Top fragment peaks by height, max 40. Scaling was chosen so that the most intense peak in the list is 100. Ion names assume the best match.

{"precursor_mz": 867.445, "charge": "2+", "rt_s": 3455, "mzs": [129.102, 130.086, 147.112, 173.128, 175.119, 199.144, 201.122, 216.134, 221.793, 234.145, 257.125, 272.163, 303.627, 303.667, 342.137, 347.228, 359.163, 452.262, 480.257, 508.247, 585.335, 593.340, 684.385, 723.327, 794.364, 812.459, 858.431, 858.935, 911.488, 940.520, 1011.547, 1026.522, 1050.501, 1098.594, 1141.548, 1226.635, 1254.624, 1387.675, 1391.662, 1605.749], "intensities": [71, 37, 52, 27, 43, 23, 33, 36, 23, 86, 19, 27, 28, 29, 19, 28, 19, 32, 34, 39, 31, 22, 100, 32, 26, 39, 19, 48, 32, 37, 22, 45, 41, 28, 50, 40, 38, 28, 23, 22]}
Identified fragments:
m/z 234.145: y2
m/z 129.102: y1-H2O
m/z 147.112: y1
m/z 858.935: precursor-NH3^2+
m/z 1050.501: y9
m/z 812.459: b7
m/z 940.520: b8
m/z 130.086: y1-NH3
m/z 216.134: y2-H2O
m/z 201.122: int(LS)
m/z 723.327: y6
m/z 585.335: b5
m/z 347.228: y3
m/z 1387.675: b12
m/z 1098.594: b10
m/z 173.128: int(LS-CO)
m/z 794.364: y7
m/z 1011.547: b9
m/z 359.163: b3
m/z 858.431: precursor-H2O^2+
m/z 257.125: int(QQ)
m/z 342.137: b3-NH3
Leading candidate: SRDLLVQQASQ(deam)C(cam)LSK (confidence 90%)
Theoretical neutral mass: 1732.8778 Da; Intensity explained: 54%; Bond coverage: 10 of 14; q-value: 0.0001; From protein: Heterogeneous nuclear ribonucleoprotein U-like protein 2 (HNRNPUL2, Q1KMD3); Taxon: Homo sapiens

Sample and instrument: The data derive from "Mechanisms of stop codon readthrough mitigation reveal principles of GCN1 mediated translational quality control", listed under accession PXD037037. Species listed for the study: Caenorhabditis elegans and Homo sapiens. Enzymatic digestion was performed using trypsin. How were the spectra acquired? On Q Exactive HF, using HCD.